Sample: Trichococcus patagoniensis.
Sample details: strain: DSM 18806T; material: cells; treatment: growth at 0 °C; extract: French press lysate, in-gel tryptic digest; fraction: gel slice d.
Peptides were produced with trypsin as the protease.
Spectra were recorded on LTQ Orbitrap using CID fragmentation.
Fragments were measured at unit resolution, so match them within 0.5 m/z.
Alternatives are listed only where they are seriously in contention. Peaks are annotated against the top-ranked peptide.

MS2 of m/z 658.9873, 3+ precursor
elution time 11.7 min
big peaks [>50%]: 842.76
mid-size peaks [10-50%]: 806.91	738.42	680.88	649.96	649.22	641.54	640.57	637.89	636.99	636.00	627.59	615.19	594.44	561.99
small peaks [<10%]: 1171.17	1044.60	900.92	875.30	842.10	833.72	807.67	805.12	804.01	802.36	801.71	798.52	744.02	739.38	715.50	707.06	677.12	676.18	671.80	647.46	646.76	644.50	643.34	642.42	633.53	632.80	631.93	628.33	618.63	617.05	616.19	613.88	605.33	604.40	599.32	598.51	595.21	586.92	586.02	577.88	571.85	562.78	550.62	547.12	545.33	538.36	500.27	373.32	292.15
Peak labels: {"y5": 545.33, "y6": 676.18, "y8": 875.30, "y12^2": 680.88, "y13^2": 738.42, "y14^2": 806.91, "y15^2": 842.76, "b2": 292.15, "b4": 500.27, "b5": 615.19, "b16^2": 900.92, "b11-18^2": 641.54, "y15^3 or b15-18^3": 561.99, "y6+i": 677.12}
Assignment: YKAHDENNQAKMGDVVR 99%
Precursor mass error: +1.2 ppm
Backbone bonds with an ion: 8 of 16
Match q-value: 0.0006
Source protein: Small ribosomal subunit protein uS17 (rpsQ, A0A2T5IP95)
Protein positions: 47-63
Order not fixed by the main ion series: Y1-K2, E6-Q9, A10-K11, G13-V16